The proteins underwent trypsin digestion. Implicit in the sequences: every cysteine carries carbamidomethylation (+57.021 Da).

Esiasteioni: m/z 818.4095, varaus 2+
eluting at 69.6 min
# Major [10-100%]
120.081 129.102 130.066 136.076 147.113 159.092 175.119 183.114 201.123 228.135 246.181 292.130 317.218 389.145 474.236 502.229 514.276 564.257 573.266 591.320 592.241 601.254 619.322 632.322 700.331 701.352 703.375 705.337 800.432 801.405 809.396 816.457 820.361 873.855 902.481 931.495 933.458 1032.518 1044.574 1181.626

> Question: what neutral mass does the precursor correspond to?
1634.804 Da. Working: subtract the proton mass 1.00728 from the m/z, then multiply by 2.

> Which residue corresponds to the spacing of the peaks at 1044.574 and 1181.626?
Delta = 137.052; match: histidine (H) (residue mass 137.059).

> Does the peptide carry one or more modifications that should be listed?
No, none.

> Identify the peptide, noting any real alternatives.
AYGYHLDIPSGTSVR
Match confidence: 0.99

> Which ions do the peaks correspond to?
imm. Y = 136.076; y1 = 175.119; b3 = 292.130; y10-NH3^2 = 514.276; a5 = 564.257; y11^2 = 591.320; b5 = 592.241; y13^2 = 701.352; y7 = 703.375; b6 = 705.337; parent-H2O^2 = 809.396; y8 = 816.457; b7 = 820.361; y9 = 931.495; b8 = 933.458; y10 = 1044.574; y11 = 1181.626

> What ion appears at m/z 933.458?
The peak at m/z 933.458 belongs to b8, i.e. the first 8 residues (AYGYHLDI), charge 1+.